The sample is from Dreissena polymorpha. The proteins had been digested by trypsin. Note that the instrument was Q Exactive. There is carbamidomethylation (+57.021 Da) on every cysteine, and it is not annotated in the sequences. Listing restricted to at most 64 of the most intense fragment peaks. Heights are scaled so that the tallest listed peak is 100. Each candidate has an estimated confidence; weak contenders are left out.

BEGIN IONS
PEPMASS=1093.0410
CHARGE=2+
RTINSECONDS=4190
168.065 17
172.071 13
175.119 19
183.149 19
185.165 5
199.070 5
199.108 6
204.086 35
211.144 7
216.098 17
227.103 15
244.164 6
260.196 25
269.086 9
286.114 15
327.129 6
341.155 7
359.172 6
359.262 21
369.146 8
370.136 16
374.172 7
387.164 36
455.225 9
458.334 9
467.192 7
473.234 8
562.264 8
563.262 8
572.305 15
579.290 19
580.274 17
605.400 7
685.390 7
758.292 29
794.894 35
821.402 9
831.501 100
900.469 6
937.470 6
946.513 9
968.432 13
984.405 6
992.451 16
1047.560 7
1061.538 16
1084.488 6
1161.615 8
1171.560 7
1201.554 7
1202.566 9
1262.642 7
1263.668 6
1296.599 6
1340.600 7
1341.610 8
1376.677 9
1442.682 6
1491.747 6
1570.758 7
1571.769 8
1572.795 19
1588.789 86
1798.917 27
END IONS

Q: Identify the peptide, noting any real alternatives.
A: NGNTPLPDNTNTDPEFVVLK
Chance of being right: 0.99
Could also be: none

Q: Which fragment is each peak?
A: 172.071: b2 | 183.149: internal PL-CO | 199.108: internal TP | 211.144: internal PL | 216.098: internal NT | 227.103: internal PE | 260.196: y2 | 269.086: b3-NH3 | 286.114: b3 | 327.129: internal PDN | 359.262: y3 | 369.146: b4-H2O | 370.136: b4-NH3 | 374.172: internal PEF | 387.164: b4 | 458.334: y4 | 467.192: b5-NH3 | 473.234: internal PEFV | 572.305: y10-H2O²⁺ | 579.290: b6-H2O | 580.274: b6-NH3 | 605.400: y5 | 685.390: internal PEFVVL | 794.894: y14²⁺ | 831.501: y7 | 946.513: y8 | 1047.560: y9 | 1161.615: y10 | 1262.642: y11 | 1491.747: y13 | 1570.758: y14-H2O | 1571.769: y14-NH3 | 1588.789: y14 | 1798.917: y16

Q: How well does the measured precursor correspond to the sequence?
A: Calc. m/z 1093.0422, error -1.1 ppm.